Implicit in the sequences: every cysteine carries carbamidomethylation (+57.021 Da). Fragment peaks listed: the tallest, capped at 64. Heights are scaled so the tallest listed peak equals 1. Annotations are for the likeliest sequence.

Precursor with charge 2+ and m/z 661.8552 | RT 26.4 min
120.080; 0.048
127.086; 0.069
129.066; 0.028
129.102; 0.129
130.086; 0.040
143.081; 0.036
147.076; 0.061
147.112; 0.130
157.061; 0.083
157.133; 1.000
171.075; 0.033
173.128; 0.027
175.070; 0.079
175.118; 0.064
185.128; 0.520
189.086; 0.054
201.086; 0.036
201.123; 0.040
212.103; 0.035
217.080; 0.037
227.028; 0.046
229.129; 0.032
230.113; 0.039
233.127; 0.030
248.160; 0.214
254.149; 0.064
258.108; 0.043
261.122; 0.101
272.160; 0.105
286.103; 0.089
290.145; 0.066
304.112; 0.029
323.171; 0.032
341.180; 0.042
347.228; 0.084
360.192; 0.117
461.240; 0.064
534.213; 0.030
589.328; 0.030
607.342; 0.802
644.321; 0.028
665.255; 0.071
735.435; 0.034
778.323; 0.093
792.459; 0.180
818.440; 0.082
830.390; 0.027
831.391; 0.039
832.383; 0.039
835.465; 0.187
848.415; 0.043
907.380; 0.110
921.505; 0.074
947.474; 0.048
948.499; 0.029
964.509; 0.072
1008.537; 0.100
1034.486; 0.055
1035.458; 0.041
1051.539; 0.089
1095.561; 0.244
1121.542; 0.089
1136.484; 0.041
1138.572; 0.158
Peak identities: [(147.112, "y1"), (248.160, "y2"), (347.228, "y3"), (607.342, "y5"), (835.465, "y7"), (964.509, "y8"), (1051.539, "y9"), (1138.572, "y10"), (185.128, "b2"), (272.160, "b3"), (129.102, "y1-H2O"), (130.086, "y1-NH3"), (589.328, "y5-H2O"), (818.440, "y7-NH3"), (947.474, "y8-NH3"), (1121.542, "y10-NH3"), (254.149, "b3-H2O"), (341.180, "b4-H2O"), (157.133, "a2"), (147.076, "internal SS-CO"), (157.061, "internal SS-H2O"), (173.128, "internal LS-CO"), (175.070, "internal SS"), (189.086, "internal SE-CO"), (201.123, "internal LS"), (217.080, "internal SE"), (229.129, "internal GK(carb)"), (233.127, "internal PY-CO"), (261.122, "internal PY"), (286.103, "internal SSE-H2O"), (304.112, "internal SSE"), (360.192, "internal PYV"), (461.240, "internal PYVT")]
Call: ALSSEGK(carb)PYVTK
How sure: highly likely, 85%
Other possibilities: nothing close
Calculated monoisotopic mass: 1321.6878 Da
Error: +6.1 ppm
Protein: Spectrin alpha chain, non-erythrocytic 1 (SPTAN1, Q13813)
Location: 2415-2426

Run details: The sample derives from Homo sapiens. Recorded for this sample: strain: HepG2-NTCP-K7; material: cell extract; time: 5 min; extract: streptavidin bead pull-down, urea elution. Protein digestion was performed with trypsin. Data were collected with HCD fragmentation on Orbitrap Exploris 480.